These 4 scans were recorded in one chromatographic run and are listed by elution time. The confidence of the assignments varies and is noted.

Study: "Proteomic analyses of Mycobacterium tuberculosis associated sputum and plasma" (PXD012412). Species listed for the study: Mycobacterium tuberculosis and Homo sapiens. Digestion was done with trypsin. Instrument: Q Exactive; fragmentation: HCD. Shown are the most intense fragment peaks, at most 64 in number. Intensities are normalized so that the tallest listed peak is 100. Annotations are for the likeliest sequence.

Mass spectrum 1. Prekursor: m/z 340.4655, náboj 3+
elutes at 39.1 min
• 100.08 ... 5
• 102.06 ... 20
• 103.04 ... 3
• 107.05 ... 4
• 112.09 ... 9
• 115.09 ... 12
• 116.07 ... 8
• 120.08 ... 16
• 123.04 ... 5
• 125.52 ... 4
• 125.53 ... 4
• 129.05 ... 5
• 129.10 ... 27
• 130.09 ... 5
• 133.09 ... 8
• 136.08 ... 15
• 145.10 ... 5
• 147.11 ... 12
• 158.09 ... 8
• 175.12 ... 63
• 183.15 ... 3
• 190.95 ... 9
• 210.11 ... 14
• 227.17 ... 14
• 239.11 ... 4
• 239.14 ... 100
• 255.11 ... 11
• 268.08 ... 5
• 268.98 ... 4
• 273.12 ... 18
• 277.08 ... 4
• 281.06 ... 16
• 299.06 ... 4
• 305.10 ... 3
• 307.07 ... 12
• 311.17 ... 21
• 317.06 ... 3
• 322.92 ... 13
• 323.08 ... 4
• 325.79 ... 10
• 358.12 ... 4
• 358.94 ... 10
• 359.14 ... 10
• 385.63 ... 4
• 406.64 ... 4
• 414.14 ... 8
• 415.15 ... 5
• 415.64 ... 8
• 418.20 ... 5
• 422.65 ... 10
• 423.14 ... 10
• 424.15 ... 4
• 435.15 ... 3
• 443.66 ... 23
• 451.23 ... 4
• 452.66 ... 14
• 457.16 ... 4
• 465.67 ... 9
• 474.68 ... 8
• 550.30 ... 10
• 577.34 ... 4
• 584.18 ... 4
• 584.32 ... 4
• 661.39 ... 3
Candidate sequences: not identified
Observed mass: 1018.375 Da

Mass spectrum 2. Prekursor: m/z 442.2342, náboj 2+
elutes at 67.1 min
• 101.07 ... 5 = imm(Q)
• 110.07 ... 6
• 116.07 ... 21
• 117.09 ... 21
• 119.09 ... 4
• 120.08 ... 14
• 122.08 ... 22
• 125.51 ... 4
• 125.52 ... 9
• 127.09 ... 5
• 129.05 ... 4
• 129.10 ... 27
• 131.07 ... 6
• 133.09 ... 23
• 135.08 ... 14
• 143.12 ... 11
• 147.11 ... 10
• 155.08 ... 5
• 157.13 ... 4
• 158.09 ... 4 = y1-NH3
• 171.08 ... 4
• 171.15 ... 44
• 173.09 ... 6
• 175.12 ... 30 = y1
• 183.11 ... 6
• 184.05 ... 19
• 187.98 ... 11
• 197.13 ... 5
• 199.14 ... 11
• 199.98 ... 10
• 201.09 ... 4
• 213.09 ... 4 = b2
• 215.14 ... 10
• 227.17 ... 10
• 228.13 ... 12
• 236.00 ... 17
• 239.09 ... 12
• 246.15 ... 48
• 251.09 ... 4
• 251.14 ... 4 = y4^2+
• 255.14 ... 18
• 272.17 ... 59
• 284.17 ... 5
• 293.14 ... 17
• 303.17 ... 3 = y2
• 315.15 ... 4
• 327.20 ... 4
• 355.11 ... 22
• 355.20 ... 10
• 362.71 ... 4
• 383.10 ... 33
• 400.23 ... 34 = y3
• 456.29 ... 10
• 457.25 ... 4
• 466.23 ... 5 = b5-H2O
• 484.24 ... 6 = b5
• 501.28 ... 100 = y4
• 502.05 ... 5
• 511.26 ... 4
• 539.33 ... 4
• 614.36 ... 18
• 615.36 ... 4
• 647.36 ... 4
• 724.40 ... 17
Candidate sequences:
* Q(-nh3)TLGTPQR	about even
* VSPAEQPR	less likely
More than one sequence is compatible with the scan.
Observed mass: 882.454 Da

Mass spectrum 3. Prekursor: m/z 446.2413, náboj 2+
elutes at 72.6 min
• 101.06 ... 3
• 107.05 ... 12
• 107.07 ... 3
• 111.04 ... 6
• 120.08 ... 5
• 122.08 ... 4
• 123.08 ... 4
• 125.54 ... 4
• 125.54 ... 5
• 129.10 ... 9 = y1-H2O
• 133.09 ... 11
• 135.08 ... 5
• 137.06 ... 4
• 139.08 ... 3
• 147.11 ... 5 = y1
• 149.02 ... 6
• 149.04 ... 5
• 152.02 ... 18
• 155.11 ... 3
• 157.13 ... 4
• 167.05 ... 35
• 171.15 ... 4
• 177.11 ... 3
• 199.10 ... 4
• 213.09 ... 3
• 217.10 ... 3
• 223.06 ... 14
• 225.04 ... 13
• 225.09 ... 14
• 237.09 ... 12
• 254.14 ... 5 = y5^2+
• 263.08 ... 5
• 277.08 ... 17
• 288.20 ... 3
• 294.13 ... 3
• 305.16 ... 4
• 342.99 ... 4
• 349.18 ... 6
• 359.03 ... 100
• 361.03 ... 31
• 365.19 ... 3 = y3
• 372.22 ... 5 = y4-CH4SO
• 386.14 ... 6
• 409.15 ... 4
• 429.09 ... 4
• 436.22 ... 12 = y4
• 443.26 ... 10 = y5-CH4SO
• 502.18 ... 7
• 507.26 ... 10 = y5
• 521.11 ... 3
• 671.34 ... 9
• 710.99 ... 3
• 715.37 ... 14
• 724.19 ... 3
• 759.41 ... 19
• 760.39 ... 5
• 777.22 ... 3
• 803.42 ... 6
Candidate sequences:
* GNVLAAM(ox)AK selected as M+1	about even
Observed mass: 890.468 Da (M+1 peak)

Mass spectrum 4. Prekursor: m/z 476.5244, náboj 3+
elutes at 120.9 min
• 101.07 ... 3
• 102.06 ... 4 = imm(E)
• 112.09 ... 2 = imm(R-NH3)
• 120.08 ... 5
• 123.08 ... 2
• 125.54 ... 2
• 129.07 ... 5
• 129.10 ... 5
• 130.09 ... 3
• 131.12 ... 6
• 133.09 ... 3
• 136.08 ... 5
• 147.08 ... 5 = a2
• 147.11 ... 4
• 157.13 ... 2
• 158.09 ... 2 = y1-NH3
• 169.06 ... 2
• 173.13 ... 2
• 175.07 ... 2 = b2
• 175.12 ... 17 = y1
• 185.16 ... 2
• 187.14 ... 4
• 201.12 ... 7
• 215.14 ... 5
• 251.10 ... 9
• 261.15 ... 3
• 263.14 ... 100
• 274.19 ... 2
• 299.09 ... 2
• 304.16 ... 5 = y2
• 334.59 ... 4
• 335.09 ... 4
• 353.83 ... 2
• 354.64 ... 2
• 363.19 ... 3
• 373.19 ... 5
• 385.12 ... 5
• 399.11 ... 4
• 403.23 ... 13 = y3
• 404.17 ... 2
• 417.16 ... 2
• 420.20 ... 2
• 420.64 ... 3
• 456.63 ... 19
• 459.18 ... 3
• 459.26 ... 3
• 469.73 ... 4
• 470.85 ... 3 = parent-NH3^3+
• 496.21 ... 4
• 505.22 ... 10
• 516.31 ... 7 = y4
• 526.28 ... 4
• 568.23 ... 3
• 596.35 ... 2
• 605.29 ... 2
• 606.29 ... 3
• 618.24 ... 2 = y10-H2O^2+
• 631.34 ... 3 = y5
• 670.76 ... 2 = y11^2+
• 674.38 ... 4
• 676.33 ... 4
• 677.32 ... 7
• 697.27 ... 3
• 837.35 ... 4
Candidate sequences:
* SSEDPNEDIVER, carrying a calcium ion in place of two protons (+37.947 Da) at an undetermined site	highly likely
Observed mass: 1426.551 Da